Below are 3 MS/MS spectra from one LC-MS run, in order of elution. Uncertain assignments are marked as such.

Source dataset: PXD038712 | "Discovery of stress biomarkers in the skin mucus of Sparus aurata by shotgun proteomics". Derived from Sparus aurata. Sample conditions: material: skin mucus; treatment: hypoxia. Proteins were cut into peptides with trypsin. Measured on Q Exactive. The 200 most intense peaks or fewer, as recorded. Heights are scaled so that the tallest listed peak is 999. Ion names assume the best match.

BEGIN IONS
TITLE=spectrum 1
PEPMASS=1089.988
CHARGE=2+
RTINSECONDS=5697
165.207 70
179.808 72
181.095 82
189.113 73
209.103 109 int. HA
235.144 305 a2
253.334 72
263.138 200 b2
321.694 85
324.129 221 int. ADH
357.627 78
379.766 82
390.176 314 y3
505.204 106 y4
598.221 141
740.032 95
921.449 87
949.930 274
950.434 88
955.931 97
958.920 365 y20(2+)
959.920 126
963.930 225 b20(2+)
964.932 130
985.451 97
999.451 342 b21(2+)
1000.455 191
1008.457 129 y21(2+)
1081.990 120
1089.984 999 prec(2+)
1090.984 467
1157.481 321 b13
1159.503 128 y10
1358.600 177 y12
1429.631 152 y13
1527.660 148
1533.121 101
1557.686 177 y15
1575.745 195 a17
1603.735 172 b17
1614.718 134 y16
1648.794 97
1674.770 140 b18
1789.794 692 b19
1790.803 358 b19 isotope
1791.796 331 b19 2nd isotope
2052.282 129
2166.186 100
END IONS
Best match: YVSSGAGGAAAQDSLFVADHAY, carrying a sodium ion in place of a proton (+21.982 Da) at an undetermined site
Confidence: 90%
Measured neutral mass: 2177.961 Da

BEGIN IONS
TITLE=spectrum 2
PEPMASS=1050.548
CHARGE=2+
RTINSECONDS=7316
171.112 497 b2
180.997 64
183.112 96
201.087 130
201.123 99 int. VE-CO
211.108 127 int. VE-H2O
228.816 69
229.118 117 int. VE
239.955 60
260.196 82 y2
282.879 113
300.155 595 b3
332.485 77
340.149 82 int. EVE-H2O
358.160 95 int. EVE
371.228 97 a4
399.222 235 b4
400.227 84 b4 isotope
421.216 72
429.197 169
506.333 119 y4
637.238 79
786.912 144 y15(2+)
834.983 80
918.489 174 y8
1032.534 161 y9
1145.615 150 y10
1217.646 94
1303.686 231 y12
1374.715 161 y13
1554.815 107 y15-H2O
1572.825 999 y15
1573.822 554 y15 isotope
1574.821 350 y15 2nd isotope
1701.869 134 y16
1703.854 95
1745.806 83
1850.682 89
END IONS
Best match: AVEVEPTASALNTN(-nh3)DVFVLK
Confidence: 65%
Next best: AVEVEPTASALN(-nh3)TNDVFVLK - 5%
Measured neutral mass: 2099.081 Da

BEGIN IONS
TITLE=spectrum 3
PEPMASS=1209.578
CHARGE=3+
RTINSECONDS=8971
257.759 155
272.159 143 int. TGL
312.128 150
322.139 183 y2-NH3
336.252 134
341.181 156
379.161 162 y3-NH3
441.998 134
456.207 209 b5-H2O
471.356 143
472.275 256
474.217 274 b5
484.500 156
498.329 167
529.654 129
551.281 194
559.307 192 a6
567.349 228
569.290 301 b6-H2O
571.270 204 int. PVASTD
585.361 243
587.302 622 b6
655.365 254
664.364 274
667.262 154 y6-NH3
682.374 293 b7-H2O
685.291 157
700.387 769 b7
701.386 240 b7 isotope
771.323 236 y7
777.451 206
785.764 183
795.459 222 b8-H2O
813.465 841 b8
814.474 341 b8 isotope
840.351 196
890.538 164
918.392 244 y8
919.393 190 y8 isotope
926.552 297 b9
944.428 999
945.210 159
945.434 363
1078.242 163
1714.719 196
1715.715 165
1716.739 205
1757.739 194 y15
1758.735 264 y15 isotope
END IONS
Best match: DISTGLLLLPVASTDTSNAPSYSNYQFSSSNGR(cit)Y
Confidence: 60%
Measured neutral mass: 3625.712 Da